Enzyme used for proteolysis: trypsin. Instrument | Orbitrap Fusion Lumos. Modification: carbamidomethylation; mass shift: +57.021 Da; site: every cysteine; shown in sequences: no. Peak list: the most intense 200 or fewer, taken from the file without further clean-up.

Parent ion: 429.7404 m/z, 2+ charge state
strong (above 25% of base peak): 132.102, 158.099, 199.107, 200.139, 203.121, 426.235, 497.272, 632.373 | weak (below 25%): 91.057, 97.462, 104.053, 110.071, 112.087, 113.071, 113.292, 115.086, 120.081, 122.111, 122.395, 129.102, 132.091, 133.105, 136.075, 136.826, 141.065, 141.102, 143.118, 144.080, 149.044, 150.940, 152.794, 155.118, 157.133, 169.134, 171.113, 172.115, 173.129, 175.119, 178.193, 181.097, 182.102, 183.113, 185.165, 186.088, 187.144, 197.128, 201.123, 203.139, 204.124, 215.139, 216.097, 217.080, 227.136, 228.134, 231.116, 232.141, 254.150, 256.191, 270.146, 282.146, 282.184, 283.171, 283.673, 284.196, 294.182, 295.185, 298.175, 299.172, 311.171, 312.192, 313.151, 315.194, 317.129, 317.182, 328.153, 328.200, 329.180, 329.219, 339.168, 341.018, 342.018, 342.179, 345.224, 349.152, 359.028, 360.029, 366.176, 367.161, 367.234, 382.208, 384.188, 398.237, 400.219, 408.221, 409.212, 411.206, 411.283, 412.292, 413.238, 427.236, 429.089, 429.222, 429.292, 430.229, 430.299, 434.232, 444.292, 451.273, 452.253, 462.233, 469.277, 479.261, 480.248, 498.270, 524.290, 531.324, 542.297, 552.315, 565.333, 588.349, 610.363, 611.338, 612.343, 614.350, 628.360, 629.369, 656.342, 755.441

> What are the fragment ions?
m/z 132.102: y1
m/z 203.139: y2
m/z 317.182: y3
m/z 628.360: y6
m/z 231.116: b2
m/z 542.297: b5
m/z 656.342: b6
m/z 299.172: y3-H2O
m/z 413.238: y4-NH3
m/z 610.363: y6-H2O
m/z 611.338: y6-NH3
m/z 411.206: b4-H2O
m/z 524.290: b5-H2O
m/z 203.121: a2
m/z 294.182: internal-PTI-H2O
m/z 298.175: internal-VPT
m/z 311.171: internal-TIN-H2O
m/z 312.192: internal-PTI
m/z 329.180: internal-TIN
m/z 400.219: internal-TINA
m/z 426.235: internal-PTIN
m/z 497.272: internal-PTINA
m/z 104.053: imm M
m/z 133.105: y1+i
m/z 204.124: a2+i
m/z 295.185: internal-PTI-H2O+i
m/z 427.236: internal-PTIN+i
m/z 612.343: y6-NH3+i
m/z 629.369: y6+i

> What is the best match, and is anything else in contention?
MVPTINAI - fairly high

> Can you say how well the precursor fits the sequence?
Taking 429.7413 as the calculated m/z, the error equals -2.1 ppm.

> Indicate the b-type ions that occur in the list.
b2, b5 and b6.